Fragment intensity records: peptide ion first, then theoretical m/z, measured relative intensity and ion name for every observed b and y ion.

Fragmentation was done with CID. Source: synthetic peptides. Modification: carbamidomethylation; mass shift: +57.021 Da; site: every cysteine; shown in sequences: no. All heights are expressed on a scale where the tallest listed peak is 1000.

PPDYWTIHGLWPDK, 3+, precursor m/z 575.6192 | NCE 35
195.113 : 18 "b2"; 262.140 : 71 "y2"; 310.140 : 54 "b3"; 358.192 : 54 "y6++"; 359.193 : 303 "y3"
426.722 : 768 "y7++"; 473.203 : 89 "b4"; 483.264 : 89 "y8++"; 505.740 : 339 "b8++"; 534.251 : 428 "b9++"
545.272 : 393 "y4"; 590.793 : 286 "b10++"; 626.827 : 125 "y10++"; 658.356 : 107 "y5"; 659.282 : 196 "b5"
683.833 : 447 "b11++"; 708.359 : 268 "y11++"; 715.377 : 821 "y6"; 732.359 : 125 "b12++"; 760.330 : 214 "b6"
765.872 : 411 "y12++"; 789.872 : 447 "b13++"; 814.399 : 1000 "y13++"; 852.436 : 268 "y7"; 873.414 : 339 "b7"
965.520 : 54 "y8"; 1010.473 : 54 "b8"; 1066.568 : 36 "y9"; 1067.495 : 36 "b9"; 1180.579 : 54 "b10"

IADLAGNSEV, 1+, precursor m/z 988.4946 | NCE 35
413.239 : 20 "b4"; 484.277 : 130 "b5"; 505.225 : 90 "y5"; 541.298 : 70 "b6"; 576.262 : 170 "y6"
655.341 : 250 "b7"; 689.346 : 120 "y7"; 742.373 : 240 "b8"; 804.373 : 120 "y8"; 871.416 : 1000 "b9"
875.411 : 20 "y9"

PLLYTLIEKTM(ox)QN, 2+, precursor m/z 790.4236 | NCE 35
261.119 : 50 "y2"; 324.228 : 170 "b3"; 408.155 : 90 "y3"; 487.292 : 180 "b4"; 509.202 : 110 "y4"
586.850 : 30 "b10++"; 588.339 : 190 "b5"; 628.813 : 40 "y10++"; 637.297 : 610 "y5"; 660.368 : 90 "b11++"
685.355 : 80 "y11++"; 701.423 : 710 "b6"; 724.397 : 710 "b12++"; 741.897 : 70 "y12++"; 766.340 : 1000 "y6"
814.507 : 470 "b7"; 879.424 : 990 "y7"; 943.550 : 460 "b8"; 992.508 : 410 "y8"; 1071.645 : 230 "b9"
1093.556 : 520 "y9"; 1172.693 : 160 "b10"; 1256.619 : 270 "y10"; 1319.728 : 260 "b11"; 1369.703 : 110 "y11"
1447.786 : 20 "b12"

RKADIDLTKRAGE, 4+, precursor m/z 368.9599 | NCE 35
143.105 : 10 "b2++"; 148.060 : 80 "y1"; 178.624 : 50 "b3++"; 187.443 : 70 "y5+++"; 205.082 : 50 "y2"
236.137 : 260 "b4++"; 276.119 : 30 "y3"; 280.661 : 110 "y5++"; 285.203 : 180 "b2"; 292.679 : 100 "b5++"
297.163 : 20 "y8+++"; 305.175 : 40 "b8+++"; 331.185 : 210 "y6++"; 334.857 : 40 "y9+++"; 347.873 : 40 "b9+++"
350.193 : 610 "b6++"; 356.240 : 100 "b3"; 387.727 : 1000 "y7++"; 396.879 : 40 "y11+++"; 399.907 : 160 "b10+++"
406.735 : 130 "b7++"; 423.586 : 50 "b11+++"; 432.220 : 220 "y4"; 439.577 : 30 "y12+++"; 442.593 : 160 "b12+++"
445.241 : 690 "y8++"; 457.259 : 40 "b8++"; 471.267 : 200 "b4"; 501.783 : 880 "y9++"; 559.296 : 290 "y10++"
560.315 : 330 "y5"; 584.352 : 40 "b5"; 594.815 : 60 "y11++"; 599.357 : 20 "b10++"; 658.862 : 20 "y12++"
661.363 : 110 "y6"; 663.386 : 20 "b12++"; 699.378 : 100 "b6"; 774.447 : 20 "y7"

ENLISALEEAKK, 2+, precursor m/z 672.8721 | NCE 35
244.093 : 92 "b2"; 346.245 : 31 "y3"; 357.177 : 215 "b3"; 470.261 : 46 "b4"; 475.287 : 62 "y4"
494.787 : 31 "y9++"; 551.329 : 108 "y10++"; 604.330 : 123 "y5"; 608.351 : 77 "y11++"; 628.330 : 31 "b6"
717.414 : 154 "y6"; 788.451 : 215 "y7"; 870.457 : 15 "b8"; 875.483 : 1000 "y8"; 988.567 : 308 "y9"
999.499 : 15 "b9"; 1070.536 : 31 "b10"; 1101.651 : 92 "y10"; 1198.631 : 31 "b11"

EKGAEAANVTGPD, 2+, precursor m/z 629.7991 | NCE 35
231.098 : 654 "y2"; 258.145 : 38 "b2"; 288.119 : 385 "y3"; 329.164 : 58 "b7++"; 386.203 : 77 "b4"
389.167 : 481 "y4"; 435.719 : 58 "b9++"; 486.243 : 135 "b10++"; 488.235 : 327 "y5"; 514.754 : 192 "b11++"
515.246 : 346 "b5"; 563.280 : 1000 "b12++"; 565.278 : 231 "y12++"; 586.283 : 769 "b6"; 602.278 : 865 "y6"
657.320 : 365 "b7"; 673.315 : 289 "y7"; 744.352 : 269 "y8"; 771.363 : 173 "b8"; 870.432 : 404 "b9"
873.395 : 135 "y9"; 971.479 : 577 "b10"; 1001.453 : 115 "y11"; 1028.501 : 442 "b11"

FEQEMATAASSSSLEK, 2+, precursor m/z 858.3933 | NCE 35
277.118 : 60 "b2"; 389.239 : 50 "y3"; 405.177 : 90 "b3"; 440.225 : 20 "y9++"; 476.271 : 90 "y4"
490.748 : 10 "y10++"; 526.267 : 30 "y11++"; 534.219 : 130 "b4"; 563.304 : 210 "y5"; 650.336 : 310 "y6"
656.308 : 60 "y13++"; 665.260 : 200 "b5"; 736.297 : 360 "b6"; 737.368 : 890 "y7"; 784.859 : 30 "y15++"
808.405 : 830 "y8"; 837.345 : 220 "b7"; 879.442 : 480 "y9"; 908.382 : 310 "b8"; 979.419 : 400 "b9"
980.490 : 1000 "y10"; 1051.527 : 660 "y11"; 1066.451 : 140 "b10"; 1153.483 : 50 "b11"; 1182.567 : 260 "y12"
1240.515 : 30 "b12"; 1311.610 : 150 "y13"; 1439.668 : 60 "y14"; 1440.631 : 40 "b14"

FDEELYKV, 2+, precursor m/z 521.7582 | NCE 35
246.181 : 330 "y2"; 261.668 : 280 "y4++"; 263.103 : 310 "b2"; 326.189 : 560 "y5++"; 390.711 : 40 "y6++"
392.145 : 130 "b3"; 409.245 : 380 "y3"; 448.224 : 190 "y7++"; 463.219 : 830 "b7++"; 634.272 : 220 "b5"
651.371 : 170 "y5"; 780.414 : 600 "y6"; 797.335 : 680 "b6"; 895.441 : 1000 "y7"; 925.430 : 350 "b7"

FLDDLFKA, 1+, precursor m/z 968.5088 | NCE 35
365.218 : 220 "y3"; 376.187 : 410 "b3"; 478.302 : 320 "y4"; 491.214 : 740 "b4"; 593.329 : 700 "y5"
604.298 : 640 "b5"; 708.356 : 250 "y6"; 751.366 : 1000 "b6"; 821.440 : 50 "y7"; 879.461 : 250 "b7"

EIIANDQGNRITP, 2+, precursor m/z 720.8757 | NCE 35
217.118 : 20 "y2"; 486.303 : 10 "y4"; 543.270 : 10 "y10++"; 556.278 : 50 "b10++"; 600.346 : 30 "y5"
612.820 : 90 "b11++"; 656.325 : 30 "b6"; 657.368 : 30 "y6"; 663.344 : 1000 "b12++"; 785.426 : 20 "y7"
900.453 : 20 "y8"; 1014.496 : 20 "y9"; 1085.533 : 20 "y10"; 1111.549 : 20 "b10"; 1224.633 : 120 "b11"
1325.681 : 50 "b12"

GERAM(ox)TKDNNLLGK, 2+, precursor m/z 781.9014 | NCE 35
317.218 : 160 "y3"; 343.172 : 100 "b3"; 414.210 : 30 "b4"; 430.302 : 80 "y4"; 544.345 : 50 "y5"
561.245 : 140 "b5"; 567.254 : 60 "b10++"; 575.300 : 20 "y10++"; 610.819 : 20 "y11++"; 623.796 : 140 "b11++"
658.388 : 860 "y6"; 662.293 : 210 "b6"; 680.338 : 360 "b12++"; 688.869 : 350 "y12++"; 708.849 : 290 "b13++"
773.415 : 1000 "y7"; 790.388 : 80 "b7"; 901.510 : 50 "y8"; 905.415 : 630 "b8"; 1002.558 : 70 "y9"
1019.457 : 70 "b9"; 1133.500 : 120 "b10"; 1149.593 : 10 "y10"; 1220.630 : 60 "y11"; 1246.584 : 200 "b11"
1359.669 : 110 "b12"; 1416.690 : 10 "b13"

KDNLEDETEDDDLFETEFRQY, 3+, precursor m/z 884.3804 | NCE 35
310.140 : 70 "y2"; 422.688 : 20 "b7++"; 466.241 : 100 "y3"; 471.256 : 20 "b4"; 537.733 : 30 "b9++"
560.259 : 20 "y8++"; 595.246 : 40 "b10++"; 600.299 : 40 "b5"; 613.309 : 250 "y4"; 616.801 : 60 "y9++"
652.760 : 20 "b11++"; 674.314 : 40 "y10++"; 710.273 : 90 "b12++"; 715.326 : 40 "b6"; 731.828 : 20 "y11++"
742.352 : 130 "y5"; 766.815 : 220 "b13++"; 789.341 : 20 "y12++"; 840.350 : 300 "b14++"; 843.400 : 190 "y6"
844.368 : 170 "b7"; 853.863 : 60 "y13++"; 904.871 : 130 "b15++"; 945.416 : 20 "b8"; 955.395 : 170 "b16++"
972.442 : 160 "y7"; 1019.916 : 240 "b17++"; 1074.459 : 40 "b9"; 1093.450 : 180 "b18++"; 1119.510 : 80 "y8"
1171.501 : 1000 "b19++"; 1189.485 : 30 "b10"; 1204.506 : 10 "y19++"; 1232.595 : 20 "y9"; 1235.530 : 750 "b20++"
1262.020 : 20 "y20++"; 1304.512 : 20 "b11"; 1419.539 : 20 "b12"; 1532.623 : 50 "b13"; 1679.692 : 10 "b14"